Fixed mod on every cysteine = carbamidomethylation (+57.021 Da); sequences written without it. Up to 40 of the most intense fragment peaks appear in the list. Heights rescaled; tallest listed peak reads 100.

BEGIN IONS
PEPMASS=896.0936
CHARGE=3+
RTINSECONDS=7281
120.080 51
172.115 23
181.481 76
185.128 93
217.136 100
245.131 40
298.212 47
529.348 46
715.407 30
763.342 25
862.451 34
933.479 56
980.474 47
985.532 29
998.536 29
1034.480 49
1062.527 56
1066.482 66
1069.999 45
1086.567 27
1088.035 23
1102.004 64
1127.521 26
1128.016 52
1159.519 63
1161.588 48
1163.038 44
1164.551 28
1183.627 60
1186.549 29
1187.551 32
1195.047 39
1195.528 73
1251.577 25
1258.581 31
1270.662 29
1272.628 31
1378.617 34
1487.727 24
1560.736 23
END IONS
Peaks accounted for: 529.348 = y5, 715.407 = y7 +AD, 862.451 = y8 +M[Oxidation], 933.479 = y9 +A, 1062.527 = y10 +E, 1161.588 = y11 +V, 980.474 = y18++, 1066.482 = y20++ +GD, 1102.004 = y21++ +A, 1159.519 = y22++ +D, 1195.047 = y23++ +A, 1251.577 = y24++ +L, 185.128 = b2 +LA, 298.212 = b3 +L, 1378.617 = b14, 1034.480 = y20-CH4SO++, 1069.999 = y21-CH4SO++, 1127.521 = y22-CH4SO++, 1163.038 = y23-CH4SO++, 120.080 = Imm-F, 1128.016 = y22-CH4SO++ isotope
Likeliest peptide: LALADAGDTVEDANFVEAM[Oxidation]ADAGILR, carrying a sodium ion in place of a proton (+21.982 Da) at an undetermined site (highly likely)

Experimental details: The sample was taken from Homo sapiens. Conditions of this sample: strain: HEK293T; material: cells; genotype: overexpression of FLAG-tagged LARS; extract: anti-FLAG affinity purification, in-gel digest of LARS band. The sample was digested using trypsin. Note that the instrument was Orbitrap Eclipse.